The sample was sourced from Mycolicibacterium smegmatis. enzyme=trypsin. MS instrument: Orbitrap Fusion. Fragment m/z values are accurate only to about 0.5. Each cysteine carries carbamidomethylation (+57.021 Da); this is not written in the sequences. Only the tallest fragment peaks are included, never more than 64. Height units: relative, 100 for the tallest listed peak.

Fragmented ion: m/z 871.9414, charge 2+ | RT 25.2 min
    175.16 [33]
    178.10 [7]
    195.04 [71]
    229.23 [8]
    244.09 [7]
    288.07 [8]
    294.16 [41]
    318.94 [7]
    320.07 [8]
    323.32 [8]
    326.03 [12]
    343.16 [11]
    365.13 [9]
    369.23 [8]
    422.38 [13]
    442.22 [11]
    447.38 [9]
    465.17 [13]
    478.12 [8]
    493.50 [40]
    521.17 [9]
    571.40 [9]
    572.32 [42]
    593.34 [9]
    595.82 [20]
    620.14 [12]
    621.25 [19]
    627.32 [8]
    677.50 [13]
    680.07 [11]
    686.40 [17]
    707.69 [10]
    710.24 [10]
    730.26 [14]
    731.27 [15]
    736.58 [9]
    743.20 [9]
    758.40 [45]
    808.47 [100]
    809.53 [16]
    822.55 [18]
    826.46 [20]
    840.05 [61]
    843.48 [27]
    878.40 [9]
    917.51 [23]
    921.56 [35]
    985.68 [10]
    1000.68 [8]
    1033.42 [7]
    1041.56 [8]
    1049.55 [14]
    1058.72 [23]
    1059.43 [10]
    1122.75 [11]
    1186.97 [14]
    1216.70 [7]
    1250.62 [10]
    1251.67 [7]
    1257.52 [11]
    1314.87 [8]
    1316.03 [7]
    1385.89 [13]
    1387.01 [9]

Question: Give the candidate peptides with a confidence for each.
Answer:
- GHVAGAQHIPM[+15.9949]GEVPAR: very strong

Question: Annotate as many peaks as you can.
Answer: 175.16 is y1 +R | 343.16 is y3 +PA | 442.22 is y4 +V | 571.40 is y5 +E | 985.68 is y9 | 1122.75 is y10 +H | 1250.62 is y11 +Q | 195.04 is b2 +GH | 294.16 is b3 +V | 365.13 is b4 +A | 422.38 is b5 +G | 621.25 is b7 +AQ | 758.40 is b8 +H | 229.23 is y2-NH3 | 178.10 is b2-NH3 | 465.17 is a6 | 593.34 is a7 | 493.50 is y9(2+) or b6 | 843.48 is y16(2+) or a9 | 1251.67 is y11+i

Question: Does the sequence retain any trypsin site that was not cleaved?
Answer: It has none.

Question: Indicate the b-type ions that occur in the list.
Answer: b2, b3, b4, b5, b7 and b8.

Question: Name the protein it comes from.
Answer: Rhodanese-like domain protein (MSMEG_6425, A0R650), residues 36 to 52.

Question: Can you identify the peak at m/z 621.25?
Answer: The m/z 621.25 peak is b7, meaning the first 7 residues (GHVAGAQ), charge 1+.